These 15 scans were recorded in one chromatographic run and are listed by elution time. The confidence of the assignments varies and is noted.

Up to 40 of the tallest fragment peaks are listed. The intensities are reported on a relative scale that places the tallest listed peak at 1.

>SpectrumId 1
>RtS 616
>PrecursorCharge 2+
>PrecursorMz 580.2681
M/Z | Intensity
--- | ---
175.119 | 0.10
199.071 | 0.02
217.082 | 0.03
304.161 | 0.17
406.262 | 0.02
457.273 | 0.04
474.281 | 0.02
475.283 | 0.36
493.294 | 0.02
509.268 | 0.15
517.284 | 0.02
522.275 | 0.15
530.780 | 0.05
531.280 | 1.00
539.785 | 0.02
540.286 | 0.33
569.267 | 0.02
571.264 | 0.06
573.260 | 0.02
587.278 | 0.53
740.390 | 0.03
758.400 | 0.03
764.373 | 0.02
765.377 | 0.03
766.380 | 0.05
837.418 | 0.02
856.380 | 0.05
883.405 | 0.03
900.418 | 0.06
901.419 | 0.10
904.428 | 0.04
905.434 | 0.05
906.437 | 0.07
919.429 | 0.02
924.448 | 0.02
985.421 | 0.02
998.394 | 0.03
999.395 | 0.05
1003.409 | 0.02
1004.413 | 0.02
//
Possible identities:
1. [TMTpro]-TS[Phospho]PGEER | highly likely
Elemental formula: C38[13C]7H76N11[15N]2O20P
Mass error: -2.3 ppm
From protein: Spectrin beta chain (Sptb, Q3UGX2)
Location: 2113-2119
Matched peaks:
mz,ion
175.119,y_1
304.161,y_2
406.262,b_1
475.283,b_2-H3PO4
531.280,precursor-H3PO4^2
569.267,y_5-H2O
571.264,precursor-H2O^2
573.260,b_2
587.278,y_5
758.400,b_5-H3PO4
856.380,b_5
985.421,b_6

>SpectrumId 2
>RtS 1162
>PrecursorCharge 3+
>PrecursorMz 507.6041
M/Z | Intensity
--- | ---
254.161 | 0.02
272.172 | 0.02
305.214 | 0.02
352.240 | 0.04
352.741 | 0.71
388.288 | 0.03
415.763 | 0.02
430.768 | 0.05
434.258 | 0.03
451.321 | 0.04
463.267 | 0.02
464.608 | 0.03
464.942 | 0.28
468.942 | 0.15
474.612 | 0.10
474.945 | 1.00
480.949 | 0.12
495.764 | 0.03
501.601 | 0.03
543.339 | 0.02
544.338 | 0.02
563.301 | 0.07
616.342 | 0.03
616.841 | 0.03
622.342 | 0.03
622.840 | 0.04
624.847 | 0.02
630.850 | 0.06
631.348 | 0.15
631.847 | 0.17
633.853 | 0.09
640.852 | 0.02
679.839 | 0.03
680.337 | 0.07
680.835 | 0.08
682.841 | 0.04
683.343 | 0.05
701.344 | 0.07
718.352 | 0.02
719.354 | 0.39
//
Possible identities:
1. [TMTpro]-EESS[Phospho]PRK[TMTpro] | more likely than not
2. [TMTpro]-EES[Phospho]SPRK[TMTpro] | less likely
Same sequence; the site is what is uncertain.
Matched peaks (best match):
mz,ion
254.161,PR internal
305.214,whole tag
352.741,y_3^2
430.768,y_5-H3PO4^2
434.258,b_1
451.321,y_1
474.945,precursor-H3PO4^3
501.601,precursor-H2O^3
563.301,b_2
622.342,a_3
719.354,b_4-H3PO4

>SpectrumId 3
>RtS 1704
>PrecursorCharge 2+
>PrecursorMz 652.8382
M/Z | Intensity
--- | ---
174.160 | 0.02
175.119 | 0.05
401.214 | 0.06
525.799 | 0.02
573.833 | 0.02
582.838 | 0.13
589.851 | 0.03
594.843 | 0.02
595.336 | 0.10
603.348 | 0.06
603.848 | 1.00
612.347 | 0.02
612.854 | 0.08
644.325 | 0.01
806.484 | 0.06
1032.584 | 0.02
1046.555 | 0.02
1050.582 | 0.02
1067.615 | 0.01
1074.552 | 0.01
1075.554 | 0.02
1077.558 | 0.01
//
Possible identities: no confident match

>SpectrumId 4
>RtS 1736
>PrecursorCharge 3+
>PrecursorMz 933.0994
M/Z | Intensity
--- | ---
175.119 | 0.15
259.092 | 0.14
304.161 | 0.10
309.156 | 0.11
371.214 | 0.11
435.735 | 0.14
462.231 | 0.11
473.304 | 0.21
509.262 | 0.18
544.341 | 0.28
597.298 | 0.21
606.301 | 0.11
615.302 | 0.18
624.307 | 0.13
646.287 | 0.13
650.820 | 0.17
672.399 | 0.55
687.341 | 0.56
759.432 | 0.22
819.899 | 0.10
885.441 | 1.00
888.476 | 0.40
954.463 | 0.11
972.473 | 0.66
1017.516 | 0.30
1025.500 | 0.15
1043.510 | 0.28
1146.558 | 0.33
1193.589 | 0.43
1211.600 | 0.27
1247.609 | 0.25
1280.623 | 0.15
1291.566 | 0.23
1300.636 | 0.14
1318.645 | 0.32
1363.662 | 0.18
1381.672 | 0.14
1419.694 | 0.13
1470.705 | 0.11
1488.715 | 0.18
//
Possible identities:
1. [TMTpro]-PAAQSEEETATSPAAS[Phospho]PTPQSAER | more likely than not
2. [TMTpro]-PAAQSEEETATS[Phospho]PAASPTPQSAER | less likely
Same sequence; the site is what is uncertain.
From protein: Eukaryotic translation initiation factor 3 subunit B (Eif3b, Q8JZQ9)
Location: 64-87
Matched peaks (best match):
mz,ion
175.119,y_1
259.092,EE internal
304.161,y_2
462.231,y_4
473.304,b_2
544.341,b_3
597.298,y_12-H3PO4^2
646.287,y_12^2
672.399,b_4
687.341,y_6
759.432,b_5
885.441,y_8
888.476,b_6
954.463,y_9-H3PO4
1017.516,b_7
1025.500,y_10-H3PO4
1146.558,b_8
1193.589,y_12-H3PO4
1247.609,b_9
1280.623,y_13-H3PO4
1291.566,y_12
1300.636,b_10-H2O
1318.645,b_10
1381.672,y_14-H3PO4
1419.694,b_11
1488.715,b_12-H2O

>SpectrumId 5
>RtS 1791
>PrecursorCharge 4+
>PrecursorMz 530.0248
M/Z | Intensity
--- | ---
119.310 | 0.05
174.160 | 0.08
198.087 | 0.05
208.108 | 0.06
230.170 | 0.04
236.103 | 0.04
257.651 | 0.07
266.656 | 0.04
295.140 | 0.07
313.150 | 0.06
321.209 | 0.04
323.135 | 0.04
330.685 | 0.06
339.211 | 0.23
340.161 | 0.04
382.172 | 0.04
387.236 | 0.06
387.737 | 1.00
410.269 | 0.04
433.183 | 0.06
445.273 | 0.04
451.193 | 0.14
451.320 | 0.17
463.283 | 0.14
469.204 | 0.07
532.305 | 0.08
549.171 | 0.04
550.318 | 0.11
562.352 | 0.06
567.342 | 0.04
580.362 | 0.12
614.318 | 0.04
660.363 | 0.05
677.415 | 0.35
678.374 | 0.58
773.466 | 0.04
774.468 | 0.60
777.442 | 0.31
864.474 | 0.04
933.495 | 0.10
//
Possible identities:
1. [TMTpro]-GTSQVSS[Phospho]PSQPPEK[TMTpro] | highly likely
2. [TMTpro]-GTSQVSSPS[Phospho]QPPEK[TMTpro] | less likely
Same sequence; the site is what is uncertain.
Elemental formula: C75[13C]14H148N19[15N]4O33P
Mass error: +0.1 ppm
From protein: [F-actin]-monooxygenase MICAL3 (Mical3, Q8CJ19)
Location: 1148-1161
Matched peaks (best match):
mz,ion
295.140,PSQ-H2O internal
313.150,PSQ internal
339.211,y_3^2
387.737,y_4^2
445.273,b_2-H2O
451.320,y_1
463.283,b_2
532.305,b_3-H2O
550.318,b_3
562.352,y_2-H2O
580.362,y_2
660.363,b_4-H2O
677.415,y_3
678.374,b_4
774.468,y_4
777.442,b_5
864.474,b_6
933.495,b_7-H3PO4

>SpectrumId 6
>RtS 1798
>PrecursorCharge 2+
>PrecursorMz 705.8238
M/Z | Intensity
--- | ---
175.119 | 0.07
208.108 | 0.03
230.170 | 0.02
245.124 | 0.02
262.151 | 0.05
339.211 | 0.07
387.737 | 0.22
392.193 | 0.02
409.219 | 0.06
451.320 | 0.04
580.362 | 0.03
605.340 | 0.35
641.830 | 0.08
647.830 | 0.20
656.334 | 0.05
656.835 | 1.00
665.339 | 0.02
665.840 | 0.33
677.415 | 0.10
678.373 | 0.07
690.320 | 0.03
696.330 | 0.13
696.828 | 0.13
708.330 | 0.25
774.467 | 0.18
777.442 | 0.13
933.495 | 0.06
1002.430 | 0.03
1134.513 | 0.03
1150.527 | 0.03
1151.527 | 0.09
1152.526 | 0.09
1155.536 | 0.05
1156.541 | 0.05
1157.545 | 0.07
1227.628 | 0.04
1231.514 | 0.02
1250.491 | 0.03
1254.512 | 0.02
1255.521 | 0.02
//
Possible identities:
1. [TMTpro]-SC[Carbamidomethyl]SS[Phospho]PVFSR | more likely than not
2. [TMTpro]-S[Phospho]C[Carbamidomethyl]SSPVFSR | less likely
3. [TMTpro]-SC[Carbamidomethyl]S[Phospho]SPVFSR | less likely
Same sequence; the site is what is uncertain.
From protein: Copine-6 (Cpne6, Q9Z140)
Location: 65-73
Matched peaks (best match):
mz,ion
175.119,y_1
245.124,y_2-NH3
262.151,y_2
392.193,y_3-NH3
409.219,y_3
605.340,y_5
656.835,precursor-H3PO4^2
708.330,b_4-H3PO4
1002.430,b_6

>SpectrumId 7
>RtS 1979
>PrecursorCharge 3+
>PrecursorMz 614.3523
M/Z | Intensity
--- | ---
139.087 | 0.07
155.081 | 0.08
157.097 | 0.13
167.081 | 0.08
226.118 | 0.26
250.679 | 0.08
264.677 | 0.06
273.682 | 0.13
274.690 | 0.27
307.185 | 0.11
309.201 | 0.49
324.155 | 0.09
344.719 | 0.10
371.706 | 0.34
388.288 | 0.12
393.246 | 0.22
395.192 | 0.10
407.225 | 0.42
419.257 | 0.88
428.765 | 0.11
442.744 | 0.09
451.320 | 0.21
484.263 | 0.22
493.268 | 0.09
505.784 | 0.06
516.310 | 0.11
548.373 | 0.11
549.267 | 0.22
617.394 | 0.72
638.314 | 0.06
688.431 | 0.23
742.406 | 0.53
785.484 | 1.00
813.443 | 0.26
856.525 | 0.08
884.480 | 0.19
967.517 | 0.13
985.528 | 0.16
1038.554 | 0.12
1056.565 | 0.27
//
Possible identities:
1. [TMTpro]-NPPEAATAPAS[Dehydrated]PK[TMTpro] | highly likely
Elemental formula: C70[13C]14H135N17[15N]4O24
Mass error: +0.6 ppm
From protein: Neural cell adhesion molecule 1 (Ncam1, P13595)
Location: 995-1007
Matched peaks:
mz,ion
139.087,S[Dehydrated]P-CO internal
167.081,S[Dehydrated]P internal
274.690,y_2^2
309.201,y_3^2
324.155,PPE internal
344.719,y_4^2
393.246,y_5^2
395.192,PPEA internal
419.257,b_1
428.765,y_6^2
451.320,y_1
516.310,b_2
548.373,y_2
617.394,y_3
688.431,y_4
742.406,b_4
785.484,y_5
813.443,b_5
856.525,y_6
884.480,b_6
967.517,b_7-H2O
985.528,b_7
1038.554,b_8-H2O
1056.565,b_8

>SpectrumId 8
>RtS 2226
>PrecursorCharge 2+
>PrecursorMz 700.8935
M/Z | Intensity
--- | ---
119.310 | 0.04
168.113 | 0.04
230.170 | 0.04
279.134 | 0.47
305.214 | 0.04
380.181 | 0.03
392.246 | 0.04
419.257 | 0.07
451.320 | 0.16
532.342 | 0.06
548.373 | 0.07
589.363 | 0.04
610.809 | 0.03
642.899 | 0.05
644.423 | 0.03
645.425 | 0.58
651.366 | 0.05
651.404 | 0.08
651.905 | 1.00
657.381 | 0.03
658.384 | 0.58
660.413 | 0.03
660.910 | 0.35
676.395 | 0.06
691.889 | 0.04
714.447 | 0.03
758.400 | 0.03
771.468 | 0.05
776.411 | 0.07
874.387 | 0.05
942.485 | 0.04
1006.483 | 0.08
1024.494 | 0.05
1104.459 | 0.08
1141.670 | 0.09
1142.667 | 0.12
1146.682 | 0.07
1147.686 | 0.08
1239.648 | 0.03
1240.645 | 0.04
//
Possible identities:
1. [TMTpro]-NLGS[Phospho]PPK[TMTpro] | almost certain
Elemental formula: C47[13C]14H104N11[15N]4O19P
Mass error: +0.2 ppm
From protein: Bridge-like lipid transfer protein family member 3B (Bltp3b, A2RSJ4)
Location: 411-417
Matched peaks:
mz,ion
305.214,whole tag
419.257,b_1
451.320,y_1
532.342,b_2
548.373,y_2
589.363,b_3
645.425,y_3
651.905,precursor-H3PO4^2
658.384,b_4-H3PO4
691.889,precursor-H2O^2
714.447,y_4-H3PO4
771.468,y_5-H3PO4

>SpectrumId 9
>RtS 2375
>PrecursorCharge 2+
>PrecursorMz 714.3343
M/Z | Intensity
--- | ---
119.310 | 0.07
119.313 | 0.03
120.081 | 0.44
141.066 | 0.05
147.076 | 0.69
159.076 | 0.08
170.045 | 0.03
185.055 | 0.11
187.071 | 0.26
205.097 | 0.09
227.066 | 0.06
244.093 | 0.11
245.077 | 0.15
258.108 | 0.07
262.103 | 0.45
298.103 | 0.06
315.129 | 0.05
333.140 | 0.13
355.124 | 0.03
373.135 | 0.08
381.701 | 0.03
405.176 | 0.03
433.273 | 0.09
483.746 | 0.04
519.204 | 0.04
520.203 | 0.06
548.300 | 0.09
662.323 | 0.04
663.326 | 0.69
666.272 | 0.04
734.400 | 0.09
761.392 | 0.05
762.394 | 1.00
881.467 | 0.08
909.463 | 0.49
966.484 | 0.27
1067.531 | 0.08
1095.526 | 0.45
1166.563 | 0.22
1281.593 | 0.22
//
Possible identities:
1. [TMTpro]-QN[Deamidated]DVFGEADQ | almost certain
Elemental formula: C54[13C]7H91N13[15N]2O24
Mass error: +0.2 ppm
From protein: Rab GDP dissociation inhibitor alpha (Gdi1, P50396)
Location: 438-447
Matched peaks:
mz,ion
120.081,imm. F
147.076,y_1
159.076,GE-CO internal
187.071,GE internal
205.097,FG internal
244.093,y_2-H2O
245.077,y_2-NH3
258.108,GEA internal
262.103,y_2
315.129,y_3-H2O
333.140,y_3
373.135,GEAD internal
405.176,FGEA internal
433.273,b_1
519.204,y_5
548.300,b_2
663.326,b_3
666.272,y_6
734.400,a_4
762.394,b_4
881.467,a_5
909.463,b_5
966.484,b_6
1067.531,a_7
1095.526,b_7
1166.563,b_8
1281.593,b_9

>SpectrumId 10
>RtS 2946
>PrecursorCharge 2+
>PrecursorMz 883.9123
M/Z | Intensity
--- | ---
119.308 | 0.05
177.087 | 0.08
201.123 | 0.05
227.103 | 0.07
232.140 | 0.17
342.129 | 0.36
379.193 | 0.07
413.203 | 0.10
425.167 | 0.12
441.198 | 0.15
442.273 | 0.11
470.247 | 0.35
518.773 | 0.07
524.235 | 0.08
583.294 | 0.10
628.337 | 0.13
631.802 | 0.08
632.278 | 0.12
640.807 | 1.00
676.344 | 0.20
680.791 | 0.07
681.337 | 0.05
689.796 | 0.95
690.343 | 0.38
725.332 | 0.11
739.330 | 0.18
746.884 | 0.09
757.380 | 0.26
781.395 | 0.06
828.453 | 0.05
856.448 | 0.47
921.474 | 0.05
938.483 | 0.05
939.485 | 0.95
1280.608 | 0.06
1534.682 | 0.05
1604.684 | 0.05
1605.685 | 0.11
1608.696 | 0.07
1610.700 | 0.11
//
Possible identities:
1. [TMTpro]-HGEEVT[Phospho]PEDVLSA | almost certain
Elemental formula: C66[13C]7H117N16[15N]2O30P
Mass error: +0.2 ppm
Matched peaks:
mz,ion
177.087,y_2
201.123,LS internal
227.103,PE internal
342.129,PED internal
441.198,PEDV internal
442.273,b_1
470.247,b_6-H3PO4^2
518.773,b_7-H3PO4^2
583.294,b_8-H3PO4^2
628.337,b_3
632.278,b_8^2
640.807,b_9-H3PO4^2
680.791,b_9-H2O^2
689.796,b_9^2
690.343,b_10-H3PO4^2
739.330,b_10^2
746.884,b_11-H3PO4^2
757.380,b_4
828.453,a_5
856.448,b_5
939.485,b_6-H3PO4
1280.608,b_9-H3PO4

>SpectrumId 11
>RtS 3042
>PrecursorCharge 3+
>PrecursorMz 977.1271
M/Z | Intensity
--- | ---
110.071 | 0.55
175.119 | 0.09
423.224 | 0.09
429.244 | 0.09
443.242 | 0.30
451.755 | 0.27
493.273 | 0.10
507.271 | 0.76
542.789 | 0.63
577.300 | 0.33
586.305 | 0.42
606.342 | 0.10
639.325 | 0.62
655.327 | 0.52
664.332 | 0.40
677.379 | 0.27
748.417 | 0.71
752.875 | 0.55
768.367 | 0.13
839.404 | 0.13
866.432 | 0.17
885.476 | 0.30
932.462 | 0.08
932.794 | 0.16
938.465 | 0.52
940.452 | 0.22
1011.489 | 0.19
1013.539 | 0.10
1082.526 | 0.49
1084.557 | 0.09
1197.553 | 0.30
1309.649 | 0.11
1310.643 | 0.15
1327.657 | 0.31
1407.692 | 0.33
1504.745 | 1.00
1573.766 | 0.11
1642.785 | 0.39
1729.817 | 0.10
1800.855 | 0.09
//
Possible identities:
1. [TMTpro]-ETAAAHQASSS[Phospho]PPIDAATAEPYGFR | more likely than not
2. [TMTpro]-ETAAAHQASS[Phospho]SPPIDAATAEPYGFR | less likely
3. [TMTpro]-ETAAAHQAS[Phospho]SSPPIDAATAEPYGFR | less likely
Same sequence; the site is what is uncertain.
From protein: Microtubule-associated protein 1B (Map1b, P14873)
Location: 1805-1829
Matched peaks (best match):
mz,ion
110.071,imm. H
175.119,y_1
423.224,PPID internal
443.242,b_6^2
507.271,b_7^2
542.789,b_8^2
577.300,b_9-H2O^2
586.305,b_9^2
606.342,b_3
639.325,y_5
664.332,b_11-H3PO4^2
677.379,b_4
748.417,b_5
752.875,y_14^2
768.367,y_6
839.404,y_7
885.476,b_6
940.452,y_8
1011.489,y_9
1013.539,b_7
1082.526,y_10
1197.553,y_11
1310.643,y_12
1327.657,b_11-H3PO4
1407.692,y_13
1504.745,y_14
1573.766,y_15-H3PO4

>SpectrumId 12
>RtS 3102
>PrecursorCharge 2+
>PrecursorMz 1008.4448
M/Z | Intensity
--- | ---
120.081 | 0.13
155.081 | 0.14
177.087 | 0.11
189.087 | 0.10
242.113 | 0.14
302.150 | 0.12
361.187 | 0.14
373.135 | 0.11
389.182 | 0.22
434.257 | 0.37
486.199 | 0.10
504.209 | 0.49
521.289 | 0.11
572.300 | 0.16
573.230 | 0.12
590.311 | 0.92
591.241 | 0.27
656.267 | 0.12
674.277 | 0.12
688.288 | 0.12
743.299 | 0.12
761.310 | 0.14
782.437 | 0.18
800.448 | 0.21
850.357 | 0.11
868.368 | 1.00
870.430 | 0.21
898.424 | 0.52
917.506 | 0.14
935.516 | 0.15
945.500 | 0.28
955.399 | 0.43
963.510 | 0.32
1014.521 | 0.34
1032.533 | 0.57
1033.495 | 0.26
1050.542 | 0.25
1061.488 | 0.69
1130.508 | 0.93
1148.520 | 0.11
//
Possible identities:
1. [TMTpro]-ESS[Phospho]PLYSPGFSDSTSA | highly likely
Elemental formula: C78[13C]7H128N17[15N]2O35P
Mass error: +0.8 ppm
From protein: Microtubule-associated protein 1B (Map1b, P14873)
Location: 1787-1802
Matched peaks:
mz,ion
120.081,imm. F
155.081,PG internal
177.087,y_2
189.087,ST internal
242.113,SPG internal
302.150,PGF internal
389.182,SPGF internal
434.257,b_1
504.209,PGFSD internal
521.289,b_2
590.311,b_3-H3PO4
591.241,PGFSDS internal
688.288,b_3
800.448,b_5-H3PO4
850.357,y_9-H2O
868.368,y_9
870.430,a_5
898.424,b_5
955.399,y_10
963.510,b_6-H3PO4
1033.495,a_6
1050.542,b_7-H3PO4
1061.488,b_6
1130.508,b_7-H2O
1148.520,b_7

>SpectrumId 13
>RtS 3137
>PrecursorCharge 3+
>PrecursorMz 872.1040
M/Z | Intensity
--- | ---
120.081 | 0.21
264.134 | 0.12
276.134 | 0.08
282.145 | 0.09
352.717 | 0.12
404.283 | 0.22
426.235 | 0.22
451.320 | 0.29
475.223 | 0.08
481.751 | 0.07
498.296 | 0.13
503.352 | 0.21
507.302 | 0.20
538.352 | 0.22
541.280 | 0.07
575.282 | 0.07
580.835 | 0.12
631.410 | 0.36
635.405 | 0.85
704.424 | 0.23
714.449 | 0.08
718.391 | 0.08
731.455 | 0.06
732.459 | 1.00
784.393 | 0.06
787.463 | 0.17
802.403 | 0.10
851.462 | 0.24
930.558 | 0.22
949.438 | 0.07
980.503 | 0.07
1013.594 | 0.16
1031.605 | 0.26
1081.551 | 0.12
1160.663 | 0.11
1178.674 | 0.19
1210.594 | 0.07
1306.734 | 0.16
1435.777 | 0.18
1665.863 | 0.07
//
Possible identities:
1. [TMTpro]-C[Carbamidomethyl]EEQPTEDIAMIEQPSK[TMTpro] picked at isotope +1 | less likely
2. [TMTpro]-C[Carbamidomethyl]EEQ[Deamidated]PTEDIAMIEQPSK[TMTpro] | less likely
Deamidation and a 13C precursor both add about 1 Da.
Matched peaks (best match):
mz,ion
451.320,y_1
538.352,y_2
635.405,y_3
718.391,y_10^2
1435.777,y_10
1665.863,y_12

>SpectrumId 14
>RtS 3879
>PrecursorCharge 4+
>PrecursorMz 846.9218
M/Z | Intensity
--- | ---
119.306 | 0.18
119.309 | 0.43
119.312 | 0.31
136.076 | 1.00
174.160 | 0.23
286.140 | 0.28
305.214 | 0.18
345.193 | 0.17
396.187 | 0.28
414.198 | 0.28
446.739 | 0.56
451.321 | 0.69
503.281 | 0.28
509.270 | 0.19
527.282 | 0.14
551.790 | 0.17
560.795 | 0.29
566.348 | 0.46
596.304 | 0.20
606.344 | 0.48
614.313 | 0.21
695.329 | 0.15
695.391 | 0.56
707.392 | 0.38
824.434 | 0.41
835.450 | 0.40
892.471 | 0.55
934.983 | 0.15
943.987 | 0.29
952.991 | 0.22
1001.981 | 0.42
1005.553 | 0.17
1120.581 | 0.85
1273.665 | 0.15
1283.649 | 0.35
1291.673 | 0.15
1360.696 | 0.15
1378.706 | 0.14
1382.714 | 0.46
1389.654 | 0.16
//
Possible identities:
1. [TMTpro]-TEATQGLDYVPSAGTISPTS[Phospho]SLEEDK[TMTpro] | about even
2. [TMTpro]-TEATQGLDYVPSAGTISPTSS[Phospho]LEEDK[TMTpro] | about even
3. [TMTpro]-TEATQGLDYVPSAGTISPT[Phospho]SSLEEDK[TMTpro] | less likely
Same sequence; the site is what is uncertain.
From protein: Microtubule-associated protein 1A (Map1a, Q9QYR6)
Location: 879-904
Matched peaks (best match):
mz,ion
136.076,imm. Y
286.140,GLD internal
305.214,whole tag
414.198,QGLD internal
451.321,y_1
527.282,PSAGTI internal
566.348,y_2
606.344,b_3
695.329,y_9^2
695.391,y_3
707.392,b_4
824.434,y_4
835.450,b_5
892.471,b_6
952.991,y_16-H3PO4^2
1001.981,y_16^2
1005.553,b_7
1120.581,b_8
1283.649,b_9
1291.673,y_9-H3PO4
1378.706,y_10-H3PO4
1382.714,b_10
1389.654,y_9

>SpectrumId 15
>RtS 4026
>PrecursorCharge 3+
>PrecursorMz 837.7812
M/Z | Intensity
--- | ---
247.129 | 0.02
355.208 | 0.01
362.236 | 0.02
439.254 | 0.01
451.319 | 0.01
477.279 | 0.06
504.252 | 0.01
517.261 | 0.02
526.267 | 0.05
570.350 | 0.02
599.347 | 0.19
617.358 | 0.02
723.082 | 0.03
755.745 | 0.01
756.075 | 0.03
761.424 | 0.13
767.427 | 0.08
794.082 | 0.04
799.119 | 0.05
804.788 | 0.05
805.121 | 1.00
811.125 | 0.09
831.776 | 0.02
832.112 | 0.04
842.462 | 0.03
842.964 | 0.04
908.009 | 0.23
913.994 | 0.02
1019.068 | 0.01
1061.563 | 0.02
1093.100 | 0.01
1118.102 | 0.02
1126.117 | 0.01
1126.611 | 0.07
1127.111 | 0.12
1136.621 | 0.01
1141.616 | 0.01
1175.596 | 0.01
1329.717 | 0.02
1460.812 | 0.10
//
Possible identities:
1. [TMTpro]-GPAS[Phospho]PTRPAAPRPTEAPLLDL | highly likely
Elemental formula: C102[13C]7H181N28[15N]2O35P
Mass error: -0.0 ppm
From protein: Isoform 6 of Dynamin-1 (Dnm1, P39053-6)
Location: 844-864
Matched peaks:
mz,ion
247.129,y_2
355.208,PTR internal
362.236,b_1
439.254,PLLD internal
477.279,b_7-H3PO4^2
517.261,b_7-H2O^2
526.267,b_7^2
570.350,y_5
599.347,b_4-H3PO4
805.121,precursor-H3PO4^3
831.776,precursor-H2O^3
832.112,precursor-NH3^3
908.009,y_17^2
1460.812,y_14

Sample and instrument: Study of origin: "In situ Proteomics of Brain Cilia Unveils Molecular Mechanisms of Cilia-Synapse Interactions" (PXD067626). The sample under study is from Mus musculus. Conditions of this sample: extract: streptavidin-enriched biotinylated proteins. Enzymatic digestion was performed using trypsin. Fragmented by HCD.